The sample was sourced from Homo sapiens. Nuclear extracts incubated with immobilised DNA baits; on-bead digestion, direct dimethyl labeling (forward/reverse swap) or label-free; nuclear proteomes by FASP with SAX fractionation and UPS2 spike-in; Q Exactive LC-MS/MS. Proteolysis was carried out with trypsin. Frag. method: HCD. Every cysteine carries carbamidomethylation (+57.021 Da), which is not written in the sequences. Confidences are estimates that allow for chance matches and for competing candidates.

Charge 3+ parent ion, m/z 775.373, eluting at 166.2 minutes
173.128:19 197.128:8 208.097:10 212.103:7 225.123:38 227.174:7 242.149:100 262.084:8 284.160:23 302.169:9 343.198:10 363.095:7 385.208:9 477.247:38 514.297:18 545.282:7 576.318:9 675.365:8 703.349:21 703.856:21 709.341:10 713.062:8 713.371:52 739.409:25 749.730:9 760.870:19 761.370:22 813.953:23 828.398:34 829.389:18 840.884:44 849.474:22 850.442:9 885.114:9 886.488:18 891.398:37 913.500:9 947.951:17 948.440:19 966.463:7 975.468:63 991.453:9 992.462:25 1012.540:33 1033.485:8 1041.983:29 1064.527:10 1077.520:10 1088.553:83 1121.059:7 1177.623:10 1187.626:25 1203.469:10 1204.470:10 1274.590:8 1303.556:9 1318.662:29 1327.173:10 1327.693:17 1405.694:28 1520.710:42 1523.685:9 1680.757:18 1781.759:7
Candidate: LQTSLTCN[Deamidated]SMVLFDHVGCLK, 99%
Monoisotopic mass: 2323.1011 Da
Share of listed intensity explained: 65%
From protein: DNA topoisomerase 2-alpha (TOP2A, P11388)
Residues: 991-1010
Species: Homo sapiens
Assigned peaks:
477.247 → y4
576.318 → y5 +V
713.371 → y6 +H
828.398 → y7 +D
975.468 → y8 +F
1088.553 → y9 +L
1187.626 → y10 +V
1318.662 → y11 +M
1405.694 → y12 +S
703.349 → y12(2+)
1520.710 → y13 +N[Deamidated]
760.870 → y13(2+)
1680.757 → y14 +C
840.884 → y14(2+)
891.398 → y15(2+) +T
947.951 → y16(2+) +L
991.453 → y17(2+) +S
1041.983 → y18(2+) +T
242.149 → b2 +LQ
343.198 → b3 +T
1033.485 → y18-NH3(2+)
225.123 → b2-NH3
262.084 → int TC
284.160 → int TSL-H2O
302.169 → int TSL
363.095 → int CN[Deamidated]S
703.856 → y12(2+)+i
761.370 → y13(2+)+i